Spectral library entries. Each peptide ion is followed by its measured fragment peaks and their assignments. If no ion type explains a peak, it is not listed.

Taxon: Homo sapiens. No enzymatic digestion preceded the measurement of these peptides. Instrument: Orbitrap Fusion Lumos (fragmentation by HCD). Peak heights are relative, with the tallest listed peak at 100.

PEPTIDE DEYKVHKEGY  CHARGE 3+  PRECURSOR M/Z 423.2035
```
[136.0757, 100] [imm(Y)]
[217.0820, 78] [a2]
[512.2657, 54] [y8++]
[496.2402, 52] [y4]
[430.7338, 50] [y7++]
[732.3683, 42] [y6]
[633.2998, 40] [y5]
[110.0712, 25] [imm(H)]
[182.0812, 22] [y1]
[266.1610, 18] [HK internal]
[366.6875, 17] [y6++]
[860.4636, 14] [y7]
[245.0775, 12] [b2]
[365.2297, 12] [KVH internal]
[237.1341, 10] [VH internal]
[391.2342, 8] [YKV internal]
[317.1531, 8] [y5++]
[494.2746, 8] [VHKE internal]
[567.7840, 8] [y9-H2O++]
```
Reliability: 99%

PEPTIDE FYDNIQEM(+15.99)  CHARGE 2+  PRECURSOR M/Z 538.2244
```
[166.0534, 100] [y1]
[277.0854, 90] [y2-H2O]
[283.1442, 75] [a2]
[120.0809, 75] [imm(F)]
[136.0759, 67] [imm(Y)]
[405.1443, 43] [y3-H2O]
[540.2092, 34] [b4]
[295.0960, 28] [y2]
[653.2950, 27] [b5]
[311.1392, 26] [b2]
[426.1660, 22] [b3]
[406.1259, 21] [y3-NH3]
[625.2982, 21] [a5]
[343.1610, 19] [DNI internal]
[393.1406, 17] [YDN internal]
[423.1551, 15] [y3]
[764.3250, 9] [b6-NH3]
[893.3760, 8] [b7-NH3]
[636.2692, 7] [b5-NH3]
[512.2128, 7] [a4]
[506.2253, 7] [precursor-CH4SO++]
[523.1830, 7] [b4-NH3]
```
Reliability: 99%

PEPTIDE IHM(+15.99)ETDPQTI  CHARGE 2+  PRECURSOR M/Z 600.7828
```
[743.3016, 100] [b6]
[233.1492, 45] [y2]
[251.1500, 28] [b2]
[968.4104, 26] [b8]
[440.2516, 19] [y4-H2O]
[591.7750, 18] [precursor-H2O++]
[493.1603, 15] [M(+15.99)ETD internal]
[679.3063, 13] [b6-CH4SO]
[215.1385, 13] [y2-H2O]
[904.4150, 13] [b8-CH4SO]
[327.1650, 12] [PQT internal]
[110.0712, 12] [imm(H)]
[132.1015, 11] [y1]
[725.2939, 11] [b6-H2O]
[527.2276, 10] [b4]
[526.7255, 10] [b9-NH3++]
[420.6836, 8] [b7++]
[398.1852, 8] [b3]
```
Reliability: 99%

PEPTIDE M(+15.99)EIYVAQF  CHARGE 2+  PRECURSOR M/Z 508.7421
```
[120.0808, 100] [imm(F)]
[390.1690, 71] [b3]
[166.0863, 70] [y1]
[136.0757, 60] [imm(Y)]
[553.2325, 51] [b4]
[243.1335, 47] [EI internal]
[652.3012, 43] [b5]
[277.1183, 30] [y2-NH3]
[276.1342, 26] [y2-H2O]
[277.0855, 24] [b2]
[215.1390, 15] [EI-CO internal]
[723.3433, 12] [b6]
[200.1028, 12] [AQ internal]
[624.3077, 11] [a5]
[489.2353, 10] [b4-CH4SO]
[362.1735, 10] [a3]
[348.1569, 9] [y3-NH3]
```
Reliability: 99%

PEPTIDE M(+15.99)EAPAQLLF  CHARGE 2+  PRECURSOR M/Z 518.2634
```
[644.2709, 100] [b6]
[757.3549, 71] [b7]
[297.1555, 24] [PAQ internal]
[348.1223, 24] [b3]
[166.0862, 24] [y1]
[516.2123, 23] [b5]
[279.1701, 20] [y2]
[120.0808, 16] [imm(F)]
[693.3553, 13] [b7-CH4SO]
[410.2388, 12] [PAQL internal]
[277.0851, 10] [b2]
[729.3577, 9] [a7]
[369.1742, 7] [EAPA internal]
[227.1752, 6] [LL internal]
[740.3292, 6] [b7-NH3]
[261.1594, 5] [y2-H2O]
[199.1803, 5] [LL-CO internal]
[580.2711, 4] [b6-CH4SO]
[739.3461, 4] [b7-H2O]
[445.1752, 4] [b4]
[627.2448, 4] [b6-NH3]
[870.4377, 4] [b8]
[368.1931, 3] [APAQ internal]
[298.1392, 3] [EAP internal]
```
Reliability: 99%